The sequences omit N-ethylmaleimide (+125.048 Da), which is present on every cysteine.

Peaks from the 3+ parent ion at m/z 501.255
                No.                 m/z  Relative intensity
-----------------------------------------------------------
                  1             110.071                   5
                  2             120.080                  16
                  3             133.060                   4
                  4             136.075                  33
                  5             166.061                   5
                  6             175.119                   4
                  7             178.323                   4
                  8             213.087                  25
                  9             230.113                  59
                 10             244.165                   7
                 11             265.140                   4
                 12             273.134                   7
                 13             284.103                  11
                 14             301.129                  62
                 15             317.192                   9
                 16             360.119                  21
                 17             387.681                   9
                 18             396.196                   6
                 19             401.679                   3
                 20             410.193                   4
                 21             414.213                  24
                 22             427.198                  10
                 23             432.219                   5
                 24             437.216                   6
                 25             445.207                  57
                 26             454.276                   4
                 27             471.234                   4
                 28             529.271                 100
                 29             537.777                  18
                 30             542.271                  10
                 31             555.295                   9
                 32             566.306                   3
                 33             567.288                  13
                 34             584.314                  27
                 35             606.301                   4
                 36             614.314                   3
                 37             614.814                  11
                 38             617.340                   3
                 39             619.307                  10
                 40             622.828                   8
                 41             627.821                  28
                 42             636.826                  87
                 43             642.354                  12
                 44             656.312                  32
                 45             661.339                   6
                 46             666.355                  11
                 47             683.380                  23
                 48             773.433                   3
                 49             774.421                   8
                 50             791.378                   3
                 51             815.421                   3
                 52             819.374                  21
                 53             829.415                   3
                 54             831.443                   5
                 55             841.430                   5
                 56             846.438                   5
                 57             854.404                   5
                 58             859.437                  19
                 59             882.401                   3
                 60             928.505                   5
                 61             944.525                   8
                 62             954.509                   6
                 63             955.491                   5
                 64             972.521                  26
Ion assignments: y1 +N at 133.060 | y2 +P at 230.113 | y5 +RPT at 584.314 | y6 +V at 683.380 | y7 +Y at 846.438 | b2 +YH at 301.129 | b3 +L at 414.213 | b4 +G at 471.234 | b5 +A at 542.271 | b6 +N at 656.312 | b7 +Y at 819.374 | b7++ at 410.193 | b9++ +VR at 537.777 | b11++ +PT at 636.826 | y2-NH3 at 213.087 | y5-H2O at 566.306 | y5-NH3 at 567.288 | y6-NH3 at 666.355 | y7-NH3 at 829.415 | y12-NH3++ at 661.339 | b7-NH3++ at 401.679 | b11-H2O++ at 627.821 | a2 at 273.134 | a7 at 791.378 | VRPT internal at 454.276 | immonium H at 110.071 | immonium Y at 136.075
Best candidate: YHLGANYVRPTPN
Assignment confidence: almost certain
Modified residues: none
Elemental formula: C68H100N20O19
Share of listed intensity explained: 55%
Bonds covered: 10 of 12
Peptide ends: one end was not made by the enzyme

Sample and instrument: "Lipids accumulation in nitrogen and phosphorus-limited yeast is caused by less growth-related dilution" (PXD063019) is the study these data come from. The study covers Yarrowia lipolytica and Rhodotorula toruloides. Experimental condition: strain: IFO0880; material: cells; method: label-free data-dependent acquisition, Orbitrap Fusion Lumos. Enzyme used for proteolysis: trypsin. How were the ions fragmented? By HCD.